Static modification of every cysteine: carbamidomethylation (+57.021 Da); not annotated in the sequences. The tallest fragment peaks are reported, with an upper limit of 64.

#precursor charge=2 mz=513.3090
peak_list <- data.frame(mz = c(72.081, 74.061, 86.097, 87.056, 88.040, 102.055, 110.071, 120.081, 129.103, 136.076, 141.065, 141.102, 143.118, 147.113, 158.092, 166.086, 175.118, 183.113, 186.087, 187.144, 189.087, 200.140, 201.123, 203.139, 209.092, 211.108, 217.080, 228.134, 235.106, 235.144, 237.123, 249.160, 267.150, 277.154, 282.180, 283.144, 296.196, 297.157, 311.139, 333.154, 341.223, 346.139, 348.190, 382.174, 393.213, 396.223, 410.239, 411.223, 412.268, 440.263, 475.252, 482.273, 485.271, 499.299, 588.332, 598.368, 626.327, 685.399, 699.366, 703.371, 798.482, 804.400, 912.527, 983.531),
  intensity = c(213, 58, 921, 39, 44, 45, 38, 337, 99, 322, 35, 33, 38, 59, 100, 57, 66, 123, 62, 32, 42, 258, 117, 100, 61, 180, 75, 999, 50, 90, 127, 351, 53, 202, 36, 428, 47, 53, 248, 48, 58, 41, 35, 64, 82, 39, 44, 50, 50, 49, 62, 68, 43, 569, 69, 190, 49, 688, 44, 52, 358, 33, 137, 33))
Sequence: INISVPNLR (confidence 99%)
Formula: C45H80N14O13
Monoisotopic mass: 1024.6029 Da
Precursor error: +0.5 ppm
Bonds covered: 6 of 8
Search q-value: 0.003
Protein: RRM domain-containing protein (PSYICH_LOCUS1090, A0A9P0G2U8)
Precursor neutral mass: 1024.603 Da
Order not fixed by the main ion series: P6-L8
Peaks accounted for: 228.134 = b2+; 86.097 = imm L/I; 685.399 = y6+; 499.299 = y4+; 798.482 = y7+; 200.140 = a2+; 72.081 = imm V; 598.368 = y5+; 211.108 = b2-NH3+; 912.527 = y8+; 183.113 = int. IS-H2O; 201.123 = int. IS; 158.092 = y1-NH3+; 482.273 = y4-NH3+; 175.118 = y1+; 341.223 = b3+; 411.223 = b4-NH3+; 410.239 = b4-H2O+; 87.056 = imm N

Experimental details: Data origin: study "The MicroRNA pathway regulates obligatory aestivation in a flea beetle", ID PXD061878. Source organism: Psylliodes chrysocephalus. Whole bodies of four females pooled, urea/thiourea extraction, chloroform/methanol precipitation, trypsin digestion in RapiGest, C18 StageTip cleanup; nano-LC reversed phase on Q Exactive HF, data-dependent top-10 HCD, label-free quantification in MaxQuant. The sample: material: whole body, adult females (pool of 4). Protein cleavage by trypsin. MS/MS fragmentation: HCD.